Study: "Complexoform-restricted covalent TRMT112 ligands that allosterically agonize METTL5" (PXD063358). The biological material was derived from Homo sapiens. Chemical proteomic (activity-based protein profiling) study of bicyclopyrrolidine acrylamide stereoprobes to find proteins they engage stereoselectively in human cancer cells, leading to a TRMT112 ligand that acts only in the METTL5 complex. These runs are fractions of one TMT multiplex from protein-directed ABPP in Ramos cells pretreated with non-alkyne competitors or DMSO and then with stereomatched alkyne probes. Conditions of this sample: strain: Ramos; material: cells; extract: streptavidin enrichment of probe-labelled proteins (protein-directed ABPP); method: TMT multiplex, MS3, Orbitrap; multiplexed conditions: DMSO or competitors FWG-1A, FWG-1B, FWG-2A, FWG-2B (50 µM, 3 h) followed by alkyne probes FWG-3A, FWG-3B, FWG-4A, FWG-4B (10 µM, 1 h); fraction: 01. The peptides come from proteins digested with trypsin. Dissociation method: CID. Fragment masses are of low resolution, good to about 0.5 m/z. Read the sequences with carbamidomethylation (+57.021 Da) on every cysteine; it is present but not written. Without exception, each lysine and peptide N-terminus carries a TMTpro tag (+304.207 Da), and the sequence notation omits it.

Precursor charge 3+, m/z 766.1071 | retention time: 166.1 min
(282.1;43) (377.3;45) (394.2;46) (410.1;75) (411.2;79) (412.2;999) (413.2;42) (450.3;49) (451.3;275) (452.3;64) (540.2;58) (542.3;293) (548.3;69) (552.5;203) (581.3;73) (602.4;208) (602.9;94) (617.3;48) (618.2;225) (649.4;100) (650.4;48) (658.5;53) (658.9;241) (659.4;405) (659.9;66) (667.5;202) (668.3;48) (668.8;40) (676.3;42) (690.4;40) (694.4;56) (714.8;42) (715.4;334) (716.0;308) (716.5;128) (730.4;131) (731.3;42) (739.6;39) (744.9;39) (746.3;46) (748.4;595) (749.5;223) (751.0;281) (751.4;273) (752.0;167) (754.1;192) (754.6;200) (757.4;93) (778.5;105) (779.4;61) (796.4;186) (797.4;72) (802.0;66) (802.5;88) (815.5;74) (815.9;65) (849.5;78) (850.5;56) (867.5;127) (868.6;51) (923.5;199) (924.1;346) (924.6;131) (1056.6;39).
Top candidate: LYIAYQFLLAEDTK
Estimated confidence: strong
Other candidates: n/a
Modifications: only the fixed ones
Chemical formula: C97[13C]14H172N18[15N]4O29
Calculated mass: 2295.3012 Da
Precursor error: -0.7 ppm
Intensity explained: 33%
Backbone bonds with an ion: 9 of 13
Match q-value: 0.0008
Protein match: Structural maintenance of chromosomes protein 2 (SMC2, O95347)
Residues: 233-246
Protein's organism: Homo sapiens
Order not fixed by the main ion series: L1-I3, A4-Q6
Annotation:
ion	m/z
y1	451.3
y1 iso1	452.3
y2	552.5
b7(2+)	602.4
y3-H2O	649.4
b8(2+)	658.9
y3	667.5
y3 iso1	668.3
b3	694.4
b9(2+)	715.4
b10(2+)	751.0
y10-H2O(2+)	757.4
y4-H2O	778.5
y4	796.4
y4 iso1	797.4
y11(2+)	802.0
b11(2+)	815.5
y5	867.5
y5 iso1	868.6
b13(2+)	923.5
b6	1056.6